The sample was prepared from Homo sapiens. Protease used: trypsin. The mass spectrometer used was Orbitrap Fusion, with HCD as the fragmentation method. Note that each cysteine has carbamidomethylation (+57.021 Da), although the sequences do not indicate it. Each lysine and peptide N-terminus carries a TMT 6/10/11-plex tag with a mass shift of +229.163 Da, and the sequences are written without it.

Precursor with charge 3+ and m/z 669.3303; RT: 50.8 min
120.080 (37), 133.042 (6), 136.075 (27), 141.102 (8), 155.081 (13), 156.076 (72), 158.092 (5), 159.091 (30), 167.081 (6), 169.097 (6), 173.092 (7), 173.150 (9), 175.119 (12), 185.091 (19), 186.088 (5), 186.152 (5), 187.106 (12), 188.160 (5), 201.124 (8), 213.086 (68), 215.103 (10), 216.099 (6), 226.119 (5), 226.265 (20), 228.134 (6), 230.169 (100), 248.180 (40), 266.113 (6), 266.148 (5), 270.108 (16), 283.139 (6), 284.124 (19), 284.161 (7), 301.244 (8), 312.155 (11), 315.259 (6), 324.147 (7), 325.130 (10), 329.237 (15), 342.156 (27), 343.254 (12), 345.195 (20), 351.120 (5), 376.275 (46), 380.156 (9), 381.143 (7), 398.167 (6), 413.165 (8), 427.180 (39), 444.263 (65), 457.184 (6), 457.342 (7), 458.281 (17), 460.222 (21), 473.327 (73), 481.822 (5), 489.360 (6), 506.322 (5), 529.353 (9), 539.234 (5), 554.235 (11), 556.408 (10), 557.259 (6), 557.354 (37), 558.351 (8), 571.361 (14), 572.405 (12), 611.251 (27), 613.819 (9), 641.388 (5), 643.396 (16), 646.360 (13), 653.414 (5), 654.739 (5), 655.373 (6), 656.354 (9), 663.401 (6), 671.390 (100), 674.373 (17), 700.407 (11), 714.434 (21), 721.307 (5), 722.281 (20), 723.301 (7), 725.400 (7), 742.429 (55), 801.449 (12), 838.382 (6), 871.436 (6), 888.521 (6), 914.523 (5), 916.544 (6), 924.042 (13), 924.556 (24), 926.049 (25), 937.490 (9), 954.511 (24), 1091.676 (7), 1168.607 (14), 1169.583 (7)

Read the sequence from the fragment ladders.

The uncharged mass of the precursor at m/z 669.3303 (3+) is 2004.969 Da.

y series, reading in from the C-terminus, initial value water plus a proton (19.018):
y1 156.076: +137.058 = H
y2 342.156: +186.080 = W
y3 457.184: +115.028 = D
y4 554.235: +97.051 = P
y5 611.251: +57.016 = G
y7 838.382: +227.131 = maybe A + R, or L/I + N, or Q + V; order not shown
Last y -> MH+ (whole peptide): 1167.59 = residues not identified by this step

Starting from a proton (1.007), the b series reads from the N-terminus:
b1 329.237: +328.230 = V with the terminal +229.16
b2 444.263: +115.026 = D
b3 557.354: +113.091 = L/I
b4 671.390: +114.036 = N
b5 742.429: +71.039 = A
b7 954.511: +212.082 = maybe D + P; order not shown
b9 1168.607: +214.096 = maybe D + V; order not shown

Result: VDLNA[212.082][214.096][227.131]GPDWH, incomplete where a mass is shown. L = Leu or Ile.

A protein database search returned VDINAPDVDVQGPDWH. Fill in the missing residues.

The gap of 212.082 is PD, calculated 212.080.
The gap of 214.096 is VD, calculated 214.095.
The gap of 227.131 is VQ, calculated 227.127.
Total: 2004.974 Da calculated, 2004.969 Da from the precursor.

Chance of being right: 99%
Peak labels:
- tag ion, 230.169
- b4, 671.390
- y1, 156.076
- b2, 444.263
- b5, 742.429
- int. PDVD, 427.180
- b3, 557.354
- imm W, 159.091
- y5, 611.251
- y2, 342.156
- b7, 954.511
- a5, 714.434
- y6-NH3, 722.281
- int. APD, 284.124
- a4, 643.396
- int. GPD, 270.108
- b1, 329.237
- b9, 1168.607
- y4, 554.235
- int. PDV, 312.155
- b7-NH3, 937.490
- a3, 529.353
- a1, 301.244
- b5-NH3, 725.400
- y2-H2O, 324.147
- y3, 457.184
- int. NAP, 283.139
- int. NAPD, 398.167
- y7, 838.382
- y6-H2O, 721.307